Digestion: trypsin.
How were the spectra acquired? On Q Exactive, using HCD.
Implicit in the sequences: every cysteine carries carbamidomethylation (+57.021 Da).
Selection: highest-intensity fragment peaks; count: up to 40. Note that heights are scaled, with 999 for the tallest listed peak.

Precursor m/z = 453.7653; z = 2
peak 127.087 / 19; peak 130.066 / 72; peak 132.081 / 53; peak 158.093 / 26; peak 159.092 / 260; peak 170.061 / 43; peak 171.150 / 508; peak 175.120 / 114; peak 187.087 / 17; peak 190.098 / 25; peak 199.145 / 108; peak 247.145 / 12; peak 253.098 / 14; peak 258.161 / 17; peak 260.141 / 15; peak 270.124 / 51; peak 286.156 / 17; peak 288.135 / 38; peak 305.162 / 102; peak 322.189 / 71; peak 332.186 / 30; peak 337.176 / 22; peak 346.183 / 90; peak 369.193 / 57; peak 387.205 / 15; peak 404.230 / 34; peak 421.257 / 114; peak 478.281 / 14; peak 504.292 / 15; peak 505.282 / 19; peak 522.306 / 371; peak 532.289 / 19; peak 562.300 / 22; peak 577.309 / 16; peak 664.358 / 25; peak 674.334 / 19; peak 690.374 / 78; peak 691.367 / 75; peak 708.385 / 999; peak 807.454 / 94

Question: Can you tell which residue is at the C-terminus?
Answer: Arginine (R).

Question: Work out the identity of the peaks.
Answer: 175.120 -> y(1) +R, 322.189 -> y(2) +F, 421.257 -> y(3) +V, 522.306 -> y(4) +T, 708.385 -> y(5) +W, 807.454 -> y(6) +V, 404.230 -> y(6)++, 199.145 -> b(2) +VV, 158.093 -> y(1)-NH3, 305.162 -> y(2)-NH3, 504.292 -> y(4)-H2O, 505.282 -> y(4)-NH3, 690.374 -> y(5)-H2O, 346.183 -> y(5)-NH3++, 171.150 -> a(2), 247.145 -> VF internal, 258.161 -> VW-CO internal, 260.141 -> WT-CO internal, 270.124 -> WT-H2O internal, 286.156 -> VW internal, 288.135 -> WT internal, 369.193 -> VWT-H2O internal, 387.205 -> VWT internal, 159.092 -> W immonium

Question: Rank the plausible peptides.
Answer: VVWTVFR (0.99)

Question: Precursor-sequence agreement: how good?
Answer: The calculated m/z comes out at 453.7634, for an error of +4.1 ppm.

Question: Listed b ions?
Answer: b2.